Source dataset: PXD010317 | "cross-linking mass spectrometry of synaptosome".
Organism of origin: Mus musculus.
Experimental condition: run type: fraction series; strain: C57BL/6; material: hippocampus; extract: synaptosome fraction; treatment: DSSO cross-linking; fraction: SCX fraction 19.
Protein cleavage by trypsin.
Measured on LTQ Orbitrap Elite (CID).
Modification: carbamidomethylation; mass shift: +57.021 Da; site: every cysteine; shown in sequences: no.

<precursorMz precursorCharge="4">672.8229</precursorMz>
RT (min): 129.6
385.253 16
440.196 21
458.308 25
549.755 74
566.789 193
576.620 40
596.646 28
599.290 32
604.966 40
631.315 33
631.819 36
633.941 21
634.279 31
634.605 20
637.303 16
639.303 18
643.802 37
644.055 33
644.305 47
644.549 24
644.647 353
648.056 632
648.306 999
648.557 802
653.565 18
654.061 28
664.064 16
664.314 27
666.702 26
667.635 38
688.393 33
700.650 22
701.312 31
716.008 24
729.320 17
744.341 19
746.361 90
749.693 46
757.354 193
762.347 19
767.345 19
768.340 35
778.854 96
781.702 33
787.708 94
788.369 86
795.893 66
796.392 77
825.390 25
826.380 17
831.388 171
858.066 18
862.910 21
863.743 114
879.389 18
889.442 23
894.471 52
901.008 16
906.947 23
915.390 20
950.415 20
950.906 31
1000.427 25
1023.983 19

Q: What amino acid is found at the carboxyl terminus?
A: Lysine, symbol K.

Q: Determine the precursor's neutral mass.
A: 2687.262 Da = 4 × (m/z − 1.00728).

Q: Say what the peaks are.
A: {"566.789": "y9²⁺", "631.315": "y10²⁺ +E", "746.361": "y12²⁺ +TE", "795.893": "y13²⁺ +V", "576.620": "y14³⁺ +H", "644.647": "y16³⁺ +FG", "1023.983": "y17²⁺ +D", "716.008": "y18³⁺ +V", "749.693": "y19³⁺ +T", "787.708": "y20³⁺ +N", "831.388": "y21³⁺ +M", "863.743": "y22³⁺ +P", "648.056": "y22⁴⁺", "757.354": "b7", "549.755": "b10²⁺ +FGH", "599.290": "b11²⁺ +V", "778.854": "b14²⁺ +TEE", "631.819": "y10²⁺ isotope", "648.306": "y22⁴⁺ isotope", "648.557": "y22⁴⁺ 2nd isotope", "796.392": "y13²⁺ isotope"}

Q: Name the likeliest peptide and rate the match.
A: VPMNTVDFGHVTEEWRDLQSAEK (confident, 99%)